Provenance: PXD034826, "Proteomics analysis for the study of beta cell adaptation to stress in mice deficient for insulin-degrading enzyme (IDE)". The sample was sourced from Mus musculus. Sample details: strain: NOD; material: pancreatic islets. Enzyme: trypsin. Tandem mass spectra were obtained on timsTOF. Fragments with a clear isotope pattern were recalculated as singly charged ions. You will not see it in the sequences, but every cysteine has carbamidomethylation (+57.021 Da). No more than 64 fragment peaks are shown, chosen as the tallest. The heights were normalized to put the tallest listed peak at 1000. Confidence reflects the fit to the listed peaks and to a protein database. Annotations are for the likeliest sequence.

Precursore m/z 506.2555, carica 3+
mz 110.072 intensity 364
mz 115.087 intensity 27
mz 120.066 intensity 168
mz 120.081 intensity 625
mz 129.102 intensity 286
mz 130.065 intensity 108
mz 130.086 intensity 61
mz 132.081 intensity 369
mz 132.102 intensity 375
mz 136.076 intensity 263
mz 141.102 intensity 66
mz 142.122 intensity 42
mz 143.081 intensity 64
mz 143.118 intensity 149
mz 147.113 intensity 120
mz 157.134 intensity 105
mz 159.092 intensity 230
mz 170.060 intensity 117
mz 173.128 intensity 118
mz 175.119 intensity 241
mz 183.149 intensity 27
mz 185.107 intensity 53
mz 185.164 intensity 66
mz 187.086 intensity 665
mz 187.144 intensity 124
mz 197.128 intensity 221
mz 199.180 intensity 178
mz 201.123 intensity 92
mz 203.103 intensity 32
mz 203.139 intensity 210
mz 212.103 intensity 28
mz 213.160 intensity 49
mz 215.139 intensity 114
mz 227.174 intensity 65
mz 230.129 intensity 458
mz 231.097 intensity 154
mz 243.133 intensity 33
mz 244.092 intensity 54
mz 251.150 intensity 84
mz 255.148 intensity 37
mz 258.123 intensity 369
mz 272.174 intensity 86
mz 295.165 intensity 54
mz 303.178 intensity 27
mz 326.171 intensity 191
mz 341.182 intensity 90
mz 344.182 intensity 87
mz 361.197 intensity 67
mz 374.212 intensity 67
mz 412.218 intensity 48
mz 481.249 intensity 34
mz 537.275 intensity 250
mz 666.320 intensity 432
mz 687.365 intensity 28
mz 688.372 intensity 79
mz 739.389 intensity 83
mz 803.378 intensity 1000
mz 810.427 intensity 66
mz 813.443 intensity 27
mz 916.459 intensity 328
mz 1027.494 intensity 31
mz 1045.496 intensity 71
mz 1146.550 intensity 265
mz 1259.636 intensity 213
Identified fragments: 175.119 (y1 +R), 303.178 (y2 +Q), 374.212 (y3 +A), 537.275 (y4 +Y), 666.320 (y5 +E), 803.378 (y6 +H), 916.459 (y7 +I), 1045.496 (y8 +E), 1146.550 (y9 +T), 1259.636 (y10 +L), 258.123 (b2 +AW), 1027.494 (y8-H2O), 230.129 (a2), 187.144 (internal-LT-CO), 197.128 (internal-LT-H2O), 203.103 (internal-TE-CO), 215.139 (internal-LT), 231.097 (internal-TE), 243.133 (internal-EI), 251.150 (internal-IH), 326.171 (internal-LTE-H2O), 344.182 (internal-LTE), 110.072 (imm(H)), 136.076 (imm(Y)), 159.092 (imm(W))
Possible sequences: {"AWLTEIHEYAQR": "almost certain, 98%"}
PTMs: none
Elemental formula: C69H101N19O20
Calculated monoisotopic mass: 1515.7470 Da
Explained intensity: 53%
Backbone bonds with an ion: 10 of 11
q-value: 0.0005
Species: Mus musculus
Observed mass: 1515.745 Da